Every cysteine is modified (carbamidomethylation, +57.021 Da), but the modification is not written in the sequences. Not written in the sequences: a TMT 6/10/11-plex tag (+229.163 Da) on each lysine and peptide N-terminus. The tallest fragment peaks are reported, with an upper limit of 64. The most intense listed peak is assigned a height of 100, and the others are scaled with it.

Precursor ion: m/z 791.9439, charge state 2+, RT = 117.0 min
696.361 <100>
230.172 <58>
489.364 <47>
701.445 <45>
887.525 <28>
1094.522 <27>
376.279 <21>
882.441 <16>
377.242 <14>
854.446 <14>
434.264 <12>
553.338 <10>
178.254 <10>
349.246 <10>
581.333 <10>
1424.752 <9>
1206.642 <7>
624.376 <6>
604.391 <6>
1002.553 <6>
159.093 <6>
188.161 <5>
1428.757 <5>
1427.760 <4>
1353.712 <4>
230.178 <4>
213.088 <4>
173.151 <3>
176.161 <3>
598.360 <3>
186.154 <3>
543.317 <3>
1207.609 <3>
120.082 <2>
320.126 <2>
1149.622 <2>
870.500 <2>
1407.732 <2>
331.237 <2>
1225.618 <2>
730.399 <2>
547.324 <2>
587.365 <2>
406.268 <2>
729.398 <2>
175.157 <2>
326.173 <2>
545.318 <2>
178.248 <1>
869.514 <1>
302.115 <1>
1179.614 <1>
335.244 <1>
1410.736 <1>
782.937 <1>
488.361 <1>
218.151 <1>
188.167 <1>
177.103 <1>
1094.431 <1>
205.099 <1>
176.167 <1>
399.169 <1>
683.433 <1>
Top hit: FGFDWPDLK
P(correct): 0.99
Modified residues: only the fixed ones
Chemical formula: C72[13C]8H113N13[15N]2O18
Share of listed intensity explained: 84%
Backbone bonds with an ion: 8 of 8
Organism: Desulfitobacterium hafniense
Precursor neutral mass: 1581.873 Da
Fragment matches:
696.361 <100> [b4]
230.172 <58> [cleaved tag]
489.364 <47> [y2]
701.445 <45> [y4]
887.525 <28> [y5]
1094.522 <27> [b7]
376.279 <21> [y1]
882.441 <16> [b5]
377.242 <14> [b1]
854.446 <14> [a5]
434.264 <12> [b2]
553.338 <10> [a3]
178.254 <10> [none]
349.246 <10> [a1]
581.333 <10> [b3]
1424.752 <9> [none]
1206.642 <7> [y8]
624.376 <6> [none]
604.391 <6> [y3]
1002.553 <6> [y6]
159.093 <6> [imm. W]
188.161 <5> [none]
1428.757 <5> [none]
1427.760 <4> [none]
1353.712 <4> [none]
230.178 <4> [none]
213.088 <4> [int(PD)]
173.151 <3> [none]
176.161 <3> [none]
598.360 <3> [none]
186.154 <3> [none]
543.317 <3> [none]
1207.609 <3> [b8]
120.082 <2> [imm. F]
320.126 <2> [int(GFD)]
1149.622 <2> [y7]
870.500 <2> [y5-NH3]
1407.732 <2> [none]
331.237 <2> [none]
1225.618 <2> [none]
730.399 <2> [none]
547.324 <2> [none]
587.365 <2> [y3-NH3]
406.268 <2> [a2]
729.398 <2> [none]
175.157 <2> [none]
326.173 <2> [int(PDL)]
545.318 <2> [none]
178.248 <1> [none]
869.514 <1> [y5-H2O]
302.115 <1> [int(DW)]
1179.614 <1> [a8]
335.244 <1> [none]
1410.736 <1> [none]
782.937 <1> [precursor-H2O^2]
488.361 <1> [none]
218.151 <1> [none]
188.167 <1> [none]
177.103 <1> [int(GF-CO)]
1094.431 <1> [none]
205.099 <1> [int(GF)]
176.167 <1> [none]
399.169 <1> [int(DWP)]
683.433 <1> [y4-H2O]

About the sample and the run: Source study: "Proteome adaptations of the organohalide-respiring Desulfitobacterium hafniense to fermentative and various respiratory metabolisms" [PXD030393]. The specimen is from Desulfitobacterium hafniense DCB-2. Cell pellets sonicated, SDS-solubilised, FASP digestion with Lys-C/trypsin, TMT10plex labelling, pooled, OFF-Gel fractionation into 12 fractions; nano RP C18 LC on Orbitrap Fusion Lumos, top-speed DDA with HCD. Sample details: strain: DCB-2; material: cells; extract: OFF-Gel peptide fraction; fraction: 01. Enzyme used for proteolysis: trypsin. Fragmentation by HCD; spectra measured on Orbitrap Fusion Lumos.